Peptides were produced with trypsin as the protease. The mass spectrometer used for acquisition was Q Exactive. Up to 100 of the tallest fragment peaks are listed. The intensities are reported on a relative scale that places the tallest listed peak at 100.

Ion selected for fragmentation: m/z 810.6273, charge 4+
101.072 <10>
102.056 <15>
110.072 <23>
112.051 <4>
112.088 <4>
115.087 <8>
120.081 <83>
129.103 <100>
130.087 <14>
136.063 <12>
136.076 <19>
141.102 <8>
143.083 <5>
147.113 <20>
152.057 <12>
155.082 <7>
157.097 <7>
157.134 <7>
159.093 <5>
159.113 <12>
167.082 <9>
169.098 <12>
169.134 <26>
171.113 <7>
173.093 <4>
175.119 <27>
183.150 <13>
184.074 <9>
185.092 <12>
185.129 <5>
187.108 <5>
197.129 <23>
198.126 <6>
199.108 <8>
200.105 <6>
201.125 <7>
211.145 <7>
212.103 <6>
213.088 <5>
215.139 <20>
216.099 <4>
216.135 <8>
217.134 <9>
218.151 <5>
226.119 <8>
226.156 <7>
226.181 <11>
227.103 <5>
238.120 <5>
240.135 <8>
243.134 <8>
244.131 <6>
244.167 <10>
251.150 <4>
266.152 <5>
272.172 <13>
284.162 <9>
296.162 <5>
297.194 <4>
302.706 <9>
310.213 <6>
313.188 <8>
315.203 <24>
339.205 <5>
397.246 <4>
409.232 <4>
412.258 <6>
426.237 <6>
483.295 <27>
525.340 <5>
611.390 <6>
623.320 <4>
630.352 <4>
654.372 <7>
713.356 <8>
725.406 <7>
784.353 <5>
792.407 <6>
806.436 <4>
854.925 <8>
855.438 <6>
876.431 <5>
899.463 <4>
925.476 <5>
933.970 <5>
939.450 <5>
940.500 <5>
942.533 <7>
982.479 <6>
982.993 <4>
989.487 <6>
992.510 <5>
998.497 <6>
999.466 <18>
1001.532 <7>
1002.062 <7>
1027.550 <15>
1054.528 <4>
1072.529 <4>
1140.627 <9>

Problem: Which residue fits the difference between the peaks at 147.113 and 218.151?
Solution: Taking the difference yields 71.038, in agreement with alanine (A), residue mass 71.037.

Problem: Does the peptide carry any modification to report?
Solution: Yes, modified as follows: phosphorylation on S12.

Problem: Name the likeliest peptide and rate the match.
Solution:
* KSPVLEDDDFES[Phospho]DADDKILSEAEKPAPAK, probability 0.99

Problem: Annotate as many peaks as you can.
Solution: 102.056 (immonium E), 120.081 (immonium F), 129.103 (y1-H2O), 130.087 (y1-NH3), 147.113 (y1), 157.097 (b3²⁺), 198.126 (b2-H2O), 199.108 (b2-NH3), 201.125 (y2-NH3), 216.135 (b2), 218.151 (y2), 240.135 (internal-APA), 266.152 (internal-PAP), 284.162 (internal-SPV), 296.162 (b3-NH3), 297.194 (y3-H2O), 310.213 (internal-PVL), 313.188 (b3), 315.203 (y3), 397.246 (internal-SPVL), 412.258 (b4), 426.237 (internal-AEKP), 483.295 (y5), 525.340 (b5), 611.390 (y6), 806.436 (y15²⁺), 899.463 (y17²⁺), 933.970 (y18-H3PO4²⁺), 940.500 (y9), 998.497 (y19-H3PO4²⁺), 999.466 (b9), 1027.550 (y10), 1140.627 (y11)

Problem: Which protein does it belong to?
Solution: DNA topoisomerase 2 (NCU06338, V5IMJ3), residues 1648 to 1676.

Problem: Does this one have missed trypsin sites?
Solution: The number of missed sites is 2: after K1 and K17.

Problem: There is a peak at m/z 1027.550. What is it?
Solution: Ion: y10. m/z: 1027.550. Corresponds to the last 10 residues (SEAEKPAPAK), charge 1+.